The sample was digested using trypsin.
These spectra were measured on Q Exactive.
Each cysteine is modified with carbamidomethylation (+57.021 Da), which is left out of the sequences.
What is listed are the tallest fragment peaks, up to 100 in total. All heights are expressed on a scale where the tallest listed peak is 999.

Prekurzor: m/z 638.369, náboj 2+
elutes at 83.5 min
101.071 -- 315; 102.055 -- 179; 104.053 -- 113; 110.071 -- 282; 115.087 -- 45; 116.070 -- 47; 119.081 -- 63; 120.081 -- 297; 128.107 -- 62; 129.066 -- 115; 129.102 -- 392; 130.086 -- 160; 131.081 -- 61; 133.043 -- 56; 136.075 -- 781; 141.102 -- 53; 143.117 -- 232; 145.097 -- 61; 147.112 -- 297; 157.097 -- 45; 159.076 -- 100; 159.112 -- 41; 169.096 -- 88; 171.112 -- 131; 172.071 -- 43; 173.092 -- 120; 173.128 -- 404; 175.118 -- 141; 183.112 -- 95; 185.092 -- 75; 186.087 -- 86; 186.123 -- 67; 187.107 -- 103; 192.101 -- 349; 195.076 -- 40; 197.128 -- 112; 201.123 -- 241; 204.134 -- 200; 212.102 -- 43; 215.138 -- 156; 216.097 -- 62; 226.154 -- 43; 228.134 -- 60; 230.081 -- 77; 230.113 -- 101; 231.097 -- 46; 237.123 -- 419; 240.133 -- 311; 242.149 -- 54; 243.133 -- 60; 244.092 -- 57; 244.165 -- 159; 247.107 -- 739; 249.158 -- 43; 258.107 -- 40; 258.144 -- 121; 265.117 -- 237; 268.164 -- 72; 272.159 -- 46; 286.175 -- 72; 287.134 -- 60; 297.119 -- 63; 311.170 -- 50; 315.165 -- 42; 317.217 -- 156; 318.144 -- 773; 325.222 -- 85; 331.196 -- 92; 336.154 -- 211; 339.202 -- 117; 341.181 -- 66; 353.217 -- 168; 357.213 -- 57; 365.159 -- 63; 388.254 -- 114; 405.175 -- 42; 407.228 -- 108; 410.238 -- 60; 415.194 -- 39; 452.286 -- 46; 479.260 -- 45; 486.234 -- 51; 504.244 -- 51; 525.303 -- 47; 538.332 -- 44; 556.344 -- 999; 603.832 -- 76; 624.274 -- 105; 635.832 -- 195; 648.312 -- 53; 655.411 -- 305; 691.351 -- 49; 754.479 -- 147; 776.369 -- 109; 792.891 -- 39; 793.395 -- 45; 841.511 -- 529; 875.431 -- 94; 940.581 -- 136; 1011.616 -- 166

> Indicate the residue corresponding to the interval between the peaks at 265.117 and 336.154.
The step is 71.037; alanine (A) has residue mass 71.037 and matches it.

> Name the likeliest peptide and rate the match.
YTAVSVVPAALGK
Assignment confidence: 99%
Next best: none close

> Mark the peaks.
129.102	y1-H2O
130.086	y1-NH3
136.075	immonium Y
141.102	internal-PA-CO
143.117	internal-AV-CO
145.097	internal-TA-CO
147.112	y1
169.096	internal-PA
171.112	internal-AV
173.092	internal-TA
186.123	y2-H2O
187.107	y2-NH3
197.128	internal-VP
204.134	y2
237.123	a2
240.133	internal-PAA
242.149	internal-ALG
247.107	b2-H2O
258.144	internal-AVS
265.117	b2
268.164	internal-VPA
272.159	internal-TAV
286.175	internal-VSV
317.217	y3
318.144	b3-H2O
336.154	b3
339.202	internal-VPAA
353.217	internal-PAAL
357.213	internal-AVSV
388.254	y4
410.238	internal-PAALG
504.244	b5-H2O
556.344	y6
655.411	y7
754.479	y8
841.511	y9
940.581	y10
1011.616	y11